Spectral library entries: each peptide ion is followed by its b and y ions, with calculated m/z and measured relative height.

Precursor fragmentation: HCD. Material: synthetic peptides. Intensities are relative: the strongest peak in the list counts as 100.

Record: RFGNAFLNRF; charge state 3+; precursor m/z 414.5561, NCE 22
166.086 8 y(1)
238.124 1 b(4)^2
273.643 5 b(5)^2
275.161 6 y(4)^2
304.177 1 b(2)
322.187 2 y(2)
348.695 7 y(5)^2
361.198 3 b(3)
436.230 46 y(3)
475.241 34 b(4)
538.791 2 b(9)^2
546.278 89 b(5)
549.314 100 y(4)
693.347 20 b(6)
696.383 19 y(5)
767.420 1 y(6)

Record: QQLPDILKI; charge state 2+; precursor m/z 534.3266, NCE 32
132.102 8 y(1)
257.124 24 b(2)
260.197 65 y(2)
349.726 41 y(6)^2
370.208 14 b(3)
373.281 20 y(3)
406.268 4 y(7)^2
468.779 14 b(8)^2
486.365 14 y(4)
582.288 3 b(5)
601.392 11 y(5)
695.372 8 b(6)
698.445 100 y(6)
808.456 4 b(7)
811.529 31 y(7)
939.587 2 y(8)

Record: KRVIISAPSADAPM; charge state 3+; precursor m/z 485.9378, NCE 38
150.058 6 y(1)
247.111 100 y(2)
285.203 2 b(2)
318.148 2 y(3)
384.272 2 b(3)
384.758 5 b(7)^2
433.285 3 b(8)^2
476.801 5 b(9)^2
497.356 5 b(4)
512.319 3 b(10)^2
569.833 13 b(11)^2
605.351 1 b(12)^2
610.440 8 b(5)
697.472 6 b(6)
768.509 34 b(7)
952.594 1 b(9)
1023.631 1 b(10)
1138.658 4 b(11)